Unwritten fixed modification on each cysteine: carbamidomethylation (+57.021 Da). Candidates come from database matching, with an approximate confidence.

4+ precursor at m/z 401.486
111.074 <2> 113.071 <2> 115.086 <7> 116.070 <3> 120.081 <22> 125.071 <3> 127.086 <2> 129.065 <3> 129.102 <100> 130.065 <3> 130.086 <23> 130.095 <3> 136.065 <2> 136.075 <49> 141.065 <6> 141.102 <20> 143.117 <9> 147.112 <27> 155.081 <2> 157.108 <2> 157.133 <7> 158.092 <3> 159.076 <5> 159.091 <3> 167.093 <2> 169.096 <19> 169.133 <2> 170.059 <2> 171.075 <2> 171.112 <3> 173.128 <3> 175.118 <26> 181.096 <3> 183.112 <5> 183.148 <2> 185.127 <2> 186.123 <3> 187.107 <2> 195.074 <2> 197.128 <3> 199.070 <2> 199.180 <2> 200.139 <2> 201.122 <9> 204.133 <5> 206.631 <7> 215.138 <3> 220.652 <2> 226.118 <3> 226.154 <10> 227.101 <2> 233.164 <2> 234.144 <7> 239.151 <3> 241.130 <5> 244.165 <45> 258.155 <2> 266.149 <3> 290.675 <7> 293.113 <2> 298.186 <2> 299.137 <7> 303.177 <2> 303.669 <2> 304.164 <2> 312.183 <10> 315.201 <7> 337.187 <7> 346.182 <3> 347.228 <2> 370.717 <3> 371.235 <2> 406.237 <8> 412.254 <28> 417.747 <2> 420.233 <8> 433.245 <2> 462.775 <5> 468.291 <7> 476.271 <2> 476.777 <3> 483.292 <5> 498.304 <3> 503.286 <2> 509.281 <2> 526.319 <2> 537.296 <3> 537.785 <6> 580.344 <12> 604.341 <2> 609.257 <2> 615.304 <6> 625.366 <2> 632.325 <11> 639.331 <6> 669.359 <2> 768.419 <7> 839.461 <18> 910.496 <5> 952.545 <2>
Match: KPKEDVAALAPAPAPK [near certain]
Molecular formula: C73H123N19O21
Monoisotopic mass: 1601.9141 Da
Explained intensity: 44%
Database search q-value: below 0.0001
Species: Phaeodactylum tricornutum
Precursor neutral mass: 1601.915 Da
Fragment matches: {"129.102": "y1-H2O", "130.086": "y1-NH3", "147.112": "y1", "206.631": "y4++", "226.154": "b2", "244.165": "y2", "266.149": "internal PAP", "290.675": "y6++", "315.201": "y3", "337.187": "internal APAP", "412.254": "y4", "420.233": "b8++", "476.777": "b9++", "483.292": "b4", "503.286": "b10-H2O++", "580.344": "y6", "768.419": "b7", "839.461": "b8", "952.545": "b9"}

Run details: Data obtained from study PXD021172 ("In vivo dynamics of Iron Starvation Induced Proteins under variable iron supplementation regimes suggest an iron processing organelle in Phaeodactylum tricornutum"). Organism: Phaeodactylum tricornutum. Experimental condition: material: cells. Proteolysis: trypsin. The peptides were measured on Q Exactive Plus.